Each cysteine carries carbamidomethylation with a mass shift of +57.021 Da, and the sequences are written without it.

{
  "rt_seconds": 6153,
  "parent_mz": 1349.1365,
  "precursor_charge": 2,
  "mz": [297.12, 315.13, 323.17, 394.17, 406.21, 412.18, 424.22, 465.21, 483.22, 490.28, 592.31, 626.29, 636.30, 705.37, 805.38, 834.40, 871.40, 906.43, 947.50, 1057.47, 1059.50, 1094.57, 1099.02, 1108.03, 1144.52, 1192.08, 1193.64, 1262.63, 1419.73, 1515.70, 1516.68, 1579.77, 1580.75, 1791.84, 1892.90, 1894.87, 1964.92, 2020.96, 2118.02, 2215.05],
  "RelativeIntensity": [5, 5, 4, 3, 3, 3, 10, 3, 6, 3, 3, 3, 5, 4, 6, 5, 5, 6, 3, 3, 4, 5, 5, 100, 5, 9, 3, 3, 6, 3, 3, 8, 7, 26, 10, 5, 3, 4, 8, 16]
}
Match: EGQPAPPGATPDCPEVFVE(+14.02)SGAAMLR
P(correct): 70%
Peaks accounted for:
297.12: b3-H2O
315.13: b3
323.17: internal APPG
394.17: b4-H2O
412.18: b4
424.22: internal PPGAT
465.21: b5-H2O
483.22: b5
490.28: y4
705.37: y7
805.38: b9
906.43: b10
947.50: y9
1059.50: y20++
1094.57: y10
1099.02: y21-H2O++
1108.03: y21++
1192.08: y23++
1193.64: y11
1419.73: y13
1579.77: y14
1791.84: y16
1892.90: y17
2020.96: y19
2118.02: y20
2215.05: y21

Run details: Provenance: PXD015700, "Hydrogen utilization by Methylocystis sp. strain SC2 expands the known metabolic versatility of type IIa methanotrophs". The biological source of the sample is Methylocystis hydrogenophila. Sample conditions: strain: SC2; material: cells. Enzymatic digestion was performed using trypsin. Spectra were acquired on Q Exactive.